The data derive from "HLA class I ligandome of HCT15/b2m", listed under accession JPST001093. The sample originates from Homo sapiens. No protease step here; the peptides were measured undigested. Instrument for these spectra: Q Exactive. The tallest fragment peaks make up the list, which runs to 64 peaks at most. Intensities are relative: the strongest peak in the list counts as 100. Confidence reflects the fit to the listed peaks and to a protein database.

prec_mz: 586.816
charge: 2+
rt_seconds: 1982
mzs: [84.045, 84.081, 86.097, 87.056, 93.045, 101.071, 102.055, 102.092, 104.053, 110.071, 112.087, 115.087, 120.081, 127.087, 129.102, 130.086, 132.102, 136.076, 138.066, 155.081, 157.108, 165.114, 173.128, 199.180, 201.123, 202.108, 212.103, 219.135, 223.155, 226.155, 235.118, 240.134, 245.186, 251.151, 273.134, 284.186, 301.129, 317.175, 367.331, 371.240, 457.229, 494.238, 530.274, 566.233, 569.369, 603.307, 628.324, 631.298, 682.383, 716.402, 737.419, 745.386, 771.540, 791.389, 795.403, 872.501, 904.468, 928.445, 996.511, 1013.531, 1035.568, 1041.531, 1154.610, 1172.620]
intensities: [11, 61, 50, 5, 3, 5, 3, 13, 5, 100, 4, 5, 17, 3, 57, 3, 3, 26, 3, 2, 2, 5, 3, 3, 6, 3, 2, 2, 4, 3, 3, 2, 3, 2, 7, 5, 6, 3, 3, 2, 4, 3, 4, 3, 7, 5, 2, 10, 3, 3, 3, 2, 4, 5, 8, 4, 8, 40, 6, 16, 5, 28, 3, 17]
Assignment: HYRPKMDLL
Certainty: high
Elemental formula: C53H85N15O13S; Calculated mass: 1171.6172 Da; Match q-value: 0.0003; Neutral mass: 1171.617 Da
Fragment matches: imm K-NH3 at 84.081; imm L/I at 86.097; imm M at 104.053; imm H at 110.071; imm R-NH3 at 112.087; y1 at 132.102; imm Y at 136.076; int. PK at 226.155; y2 at 245.186; a2 at 273.134; b2 at 301.129; b3 at 457.229; b5 at 682.383; y6 at 716.402; b6-H2O at 795.403; y7 at 872.501; b7 at 928.445; a8 at 1013.531; y8 at 1035.568; b8 at 1041.531; precursor at 1172.620